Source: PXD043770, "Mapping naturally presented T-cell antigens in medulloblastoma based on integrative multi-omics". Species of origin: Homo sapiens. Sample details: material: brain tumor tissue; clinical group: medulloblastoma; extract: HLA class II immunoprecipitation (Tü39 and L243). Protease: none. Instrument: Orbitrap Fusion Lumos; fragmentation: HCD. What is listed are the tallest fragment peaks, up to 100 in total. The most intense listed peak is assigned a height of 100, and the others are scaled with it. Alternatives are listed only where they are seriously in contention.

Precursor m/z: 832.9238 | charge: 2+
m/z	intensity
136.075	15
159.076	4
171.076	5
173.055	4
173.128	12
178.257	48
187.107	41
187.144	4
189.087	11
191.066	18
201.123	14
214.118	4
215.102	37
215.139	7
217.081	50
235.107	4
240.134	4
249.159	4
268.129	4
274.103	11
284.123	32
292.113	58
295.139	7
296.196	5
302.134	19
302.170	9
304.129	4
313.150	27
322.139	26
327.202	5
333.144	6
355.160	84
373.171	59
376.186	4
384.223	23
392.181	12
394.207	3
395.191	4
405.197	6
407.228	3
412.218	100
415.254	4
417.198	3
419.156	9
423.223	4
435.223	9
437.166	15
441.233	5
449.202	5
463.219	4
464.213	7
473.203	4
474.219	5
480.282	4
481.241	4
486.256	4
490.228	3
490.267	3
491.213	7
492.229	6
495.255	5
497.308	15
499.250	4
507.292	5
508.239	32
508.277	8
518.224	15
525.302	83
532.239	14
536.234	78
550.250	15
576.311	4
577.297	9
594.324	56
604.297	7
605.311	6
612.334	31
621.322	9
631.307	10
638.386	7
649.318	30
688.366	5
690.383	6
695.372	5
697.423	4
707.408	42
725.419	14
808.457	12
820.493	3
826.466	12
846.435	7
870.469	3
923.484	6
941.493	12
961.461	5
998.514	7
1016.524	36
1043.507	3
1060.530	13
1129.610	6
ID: DVSAYIPTNVISITDG, 0.99
Chemical formula: C73H117N17O27
Intensity explained: 62%
Backbone bonds with an ion: 11 of 15
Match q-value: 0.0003
Residues the ladder does not order: D1-V2, P7-N9, D15-G16
Peak identities: internal PTNV = 412.218 | b4-H2O = 355.160 | internal PTNVI = 525.302 | b5 = 536.234 | b4 = 373.171 | y3 = 292.113 | a2 = 187.107 | b2 = 215.102 | y10 = 1016.524 | b3-H2O = 284.123 | a5 = 508.239 | internal PTNVIS = 612.334 | b6 = 649.318 | internal PTN = 313.150 | internal SAY = 322.139 | b3 = 302.134 | y2 = 191.066 | Imm-Y = 136.075 | b5-H2O = 518.224 | b10 = 1060.530 | y3-H2O = 274.103 | b6-H2O = 631.307 | a6 = 621.322 | internal SAYI = 435.223 | internal SIT = 302.170 | internal PTN-H2O = 295.139 | y10-H2O = 998.514 | y5 = 492.229 | y11 = 1129.610 | y4 = 405.197 | y6 = 605.311 | b9 = 961.461 | internal NVI = 327.202 | y5-H2O = 474.219 | y2-H2O = 173.055 | internal SAY-H2O = 304.129 | internal ISIT = 415.254 | internal SITD = 417.198 | b10-NH3 = 1043.507